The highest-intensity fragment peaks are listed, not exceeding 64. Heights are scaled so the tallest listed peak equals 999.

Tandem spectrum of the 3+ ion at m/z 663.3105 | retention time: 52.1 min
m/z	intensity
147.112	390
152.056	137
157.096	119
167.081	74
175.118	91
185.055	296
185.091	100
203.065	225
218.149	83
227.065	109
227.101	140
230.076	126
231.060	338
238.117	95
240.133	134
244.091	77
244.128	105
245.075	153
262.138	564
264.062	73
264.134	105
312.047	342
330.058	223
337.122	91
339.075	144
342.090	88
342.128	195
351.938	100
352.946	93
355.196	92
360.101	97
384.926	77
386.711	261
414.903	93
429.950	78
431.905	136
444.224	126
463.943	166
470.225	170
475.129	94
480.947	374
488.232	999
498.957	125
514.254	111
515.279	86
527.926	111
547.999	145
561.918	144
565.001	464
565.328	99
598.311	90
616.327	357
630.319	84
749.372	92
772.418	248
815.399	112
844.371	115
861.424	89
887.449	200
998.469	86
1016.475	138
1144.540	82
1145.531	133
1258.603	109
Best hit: NDEDQKIEQ[Deamidated]DGVKPEDK 0.60 / N[Deamidated]DEDQKIEQDGVKPEDK 0.40
The peaks do not settle the modification site.
From protein: Neuromodulin (Gap43, P07936) | Taxon: Rattus norvegicus | Precursor neutral mass: 1986.910 Da
Annotation, assuming the first: y1 147.112, GV internal 157.096, DE-H2O internal 227.065, PE internal 227.101, b2 230.076, DQ internal 244.091, y2-H2O 244.128, DE internal 245.075, y2 262.138, b3-NH3 342.090, PED internal 342.128, KPE internal 355.196, DED internal 360.101, y7²⁺ 386.711, y8²⁺ 444.224, y4-H2O 470.225, y4 488.232, y5-H2O 598.311, y5 616.327, y13-NH3²⁺ 749.372, y7 772.418, y14²⁺ 815.399, y8 887.449, y9-H2O 998.469, y9 1016.475, y10 1145.531, y11 1258.603

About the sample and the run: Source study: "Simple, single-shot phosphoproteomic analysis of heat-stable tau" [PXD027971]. Species in the dataset: Macaca mulatta and Rattus norvegicus. The digest was prepared with trypsin. The data come from Q Exactive.